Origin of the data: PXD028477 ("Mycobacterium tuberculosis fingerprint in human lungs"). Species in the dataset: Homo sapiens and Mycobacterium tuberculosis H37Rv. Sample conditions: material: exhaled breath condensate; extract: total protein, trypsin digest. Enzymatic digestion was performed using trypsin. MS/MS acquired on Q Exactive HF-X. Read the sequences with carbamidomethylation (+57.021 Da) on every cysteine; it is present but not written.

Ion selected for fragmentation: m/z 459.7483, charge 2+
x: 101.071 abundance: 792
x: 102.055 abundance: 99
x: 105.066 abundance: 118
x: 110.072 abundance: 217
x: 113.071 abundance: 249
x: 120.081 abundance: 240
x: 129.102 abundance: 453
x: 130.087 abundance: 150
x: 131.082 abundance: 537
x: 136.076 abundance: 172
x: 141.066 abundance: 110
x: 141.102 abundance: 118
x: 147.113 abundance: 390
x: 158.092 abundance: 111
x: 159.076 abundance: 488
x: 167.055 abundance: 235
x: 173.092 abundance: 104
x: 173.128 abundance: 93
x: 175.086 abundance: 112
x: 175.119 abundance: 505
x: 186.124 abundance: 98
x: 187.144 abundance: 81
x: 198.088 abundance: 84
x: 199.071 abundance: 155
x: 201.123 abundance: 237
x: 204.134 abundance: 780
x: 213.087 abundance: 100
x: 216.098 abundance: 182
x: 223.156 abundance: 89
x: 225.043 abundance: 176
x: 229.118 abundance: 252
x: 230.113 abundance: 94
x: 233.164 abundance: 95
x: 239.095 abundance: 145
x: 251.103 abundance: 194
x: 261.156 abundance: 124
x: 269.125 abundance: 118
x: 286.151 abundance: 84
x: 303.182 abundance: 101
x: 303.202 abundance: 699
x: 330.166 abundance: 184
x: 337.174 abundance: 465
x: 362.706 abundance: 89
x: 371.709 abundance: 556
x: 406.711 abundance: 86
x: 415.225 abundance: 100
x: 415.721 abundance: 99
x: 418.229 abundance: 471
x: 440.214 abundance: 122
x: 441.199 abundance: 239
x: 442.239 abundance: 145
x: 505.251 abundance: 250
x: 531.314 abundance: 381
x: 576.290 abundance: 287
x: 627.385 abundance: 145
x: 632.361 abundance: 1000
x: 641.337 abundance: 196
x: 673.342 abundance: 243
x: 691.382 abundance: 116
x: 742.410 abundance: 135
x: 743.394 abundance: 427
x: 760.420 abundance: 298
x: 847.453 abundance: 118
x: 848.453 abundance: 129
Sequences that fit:
#1 ASQTLDVGK: 99%
PTMs: none
Molecular formula: C38H67N11O15
Theoretical neutral mass: 917.4818 Da
Precursor mass error: +0.3 ppm
Backbone bonds with an ion: 8 of 8
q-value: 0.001
From protein: ESX-3 secretion system protein EccC3 (eccC3, P9WNA9)
Protein's organism: Mycobacterium tuberculosis
Observed mass: 917.482 Da
Order not fixed by the main ion series: none
Labelled peaks:
147.113,y1
204.134,y2
303.202,y3
418.229,y4
531.314,y5
632.361,y6
760.420,y7
847.453,y8
159.076,b2
129.102,y1-H2O
130.087,y1-NH3
186.124,y2-H2O
742.410,y7-H2O
743.394,y7-NH3
371.709,y7-H2O^2+
415.225,y8-H2O^2+
141.066,b2-H2O
269.125,b3-H2O
131.082,a2
198.088,internal SQ-H2O
201.123,internal LD-CO
216.098,internal SQ
229.118,internal LD
230.113,internal QT
330.166,internal TLD
101.071,Imm-Q